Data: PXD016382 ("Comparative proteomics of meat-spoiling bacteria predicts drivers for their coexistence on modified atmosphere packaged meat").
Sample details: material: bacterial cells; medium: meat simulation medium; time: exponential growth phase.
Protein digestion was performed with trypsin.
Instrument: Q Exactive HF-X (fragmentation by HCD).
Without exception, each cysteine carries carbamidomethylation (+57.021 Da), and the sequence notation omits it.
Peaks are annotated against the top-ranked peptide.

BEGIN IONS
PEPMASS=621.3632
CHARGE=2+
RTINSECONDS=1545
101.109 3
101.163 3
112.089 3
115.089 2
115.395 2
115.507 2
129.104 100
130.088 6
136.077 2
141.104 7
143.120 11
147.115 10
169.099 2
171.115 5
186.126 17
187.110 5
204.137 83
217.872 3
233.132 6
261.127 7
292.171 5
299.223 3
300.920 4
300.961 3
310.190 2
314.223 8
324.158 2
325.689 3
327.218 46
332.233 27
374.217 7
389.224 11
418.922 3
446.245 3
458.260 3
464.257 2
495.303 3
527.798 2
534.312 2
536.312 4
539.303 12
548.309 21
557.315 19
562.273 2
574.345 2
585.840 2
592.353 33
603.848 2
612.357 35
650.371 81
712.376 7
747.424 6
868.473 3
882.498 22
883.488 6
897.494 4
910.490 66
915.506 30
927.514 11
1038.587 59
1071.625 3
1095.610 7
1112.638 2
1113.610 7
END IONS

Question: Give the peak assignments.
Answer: 147.115 -> y1, 204.137 -> y2, 332.233 -> y3, 495.303 -> y4, 592.353 -> y5, 915.506 -> y8, 458.260 -> y8++, 536.312 -> y9++, 585.840 -> y10++, 171.115 -> b2, 327.218 -> b3, 650.371 -> b6, 325.689 -> b6++, 747.424 -> b7, 374.217 -> b7++, 910.490 -> b8, 1038.587 -> b9, 1095.610 -> b10, 548.309 -> b10++, 129.104 -> y1-H2O, 130.088 -> y1-NH3, 186.126 -> y2-H2O, 187.110 -> y2-NH3, 314.223 -> y3-H2O, 897.494 -> y8-H2O, 527.798 -> y9-NH3++, 310.190 -> b3-NH3, 539.303 -> b10-H2O++, 143.120 -> a2, 299.223 -> a3, 882.498 -> a8, 612.357 -> parent-H2O++, 233.132 -> internal PY-CO, 261.127 -> internal PY, 292.171 -> internal YK, 324.158 -> internal PPE, 389.224 -> internal PYK, 446.245 -> internal PYKG, 712.376 -> internal PPEPYK, 101.109 -> immonium K, 112.089 -> immonium R-NH3, 136.077 -> immonium Y

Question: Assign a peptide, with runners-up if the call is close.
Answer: AVRPPEPYKGK (very strong, 99%)

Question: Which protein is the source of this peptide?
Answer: Large ribosomal subunit protein uL6 (rplF, A0A1D2LJB4, Brochothrix thermosphacta), residues 151 to 161.

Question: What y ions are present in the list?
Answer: y1, y2, y3, y4, y5, y8, y9 and y10.